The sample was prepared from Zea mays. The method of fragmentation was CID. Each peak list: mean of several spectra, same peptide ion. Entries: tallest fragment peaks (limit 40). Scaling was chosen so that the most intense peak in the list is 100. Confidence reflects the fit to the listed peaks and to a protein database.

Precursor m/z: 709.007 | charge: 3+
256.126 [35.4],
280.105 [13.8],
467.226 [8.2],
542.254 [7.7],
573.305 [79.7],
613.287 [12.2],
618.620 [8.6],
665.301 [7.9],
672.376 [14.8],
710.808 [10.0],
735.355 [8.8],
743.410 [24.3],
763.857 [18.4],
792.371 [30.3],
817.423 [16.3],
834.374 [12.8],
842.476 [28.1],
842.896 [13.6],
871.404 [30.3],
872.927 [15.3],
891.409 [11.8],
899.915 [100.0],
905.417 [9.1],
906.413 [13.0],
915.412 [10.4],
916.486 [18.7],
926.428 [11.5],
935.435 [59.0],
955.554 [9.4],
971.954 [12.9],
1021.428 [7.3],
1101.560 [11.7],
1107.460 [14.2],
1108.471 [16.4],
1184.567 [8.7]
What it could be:
#1 [Acetyl]-AAAAGGTGGC[Carbamidomethyl]GC[Carbamidomethyl]HIVAVPFPGR [99%]
Modified residues: acetylation on the N-terminus, carbamidomethylation on C10 and carbamidomethylation on C12; Formula: C90H141N29O27S2; Matched intensity: 70%; Stretches of unproven order: A1-A3, C10-H13, P18-R22
Peak assignments:
mz,ion
899.915,y18^2
573.305,y5
935.435,y19^2
256.126,b3
792.371,y15^2
871.404,y17^2
842.476,y8
743.410,y7
763.857,y14^2
672.376,y6
842.896,y16^2
834.374,y16-NH3^2
891.409,y18-NH3^2
926.428,y19-H2O^2
955.554,y9
735.355,y13^2
542.254,b7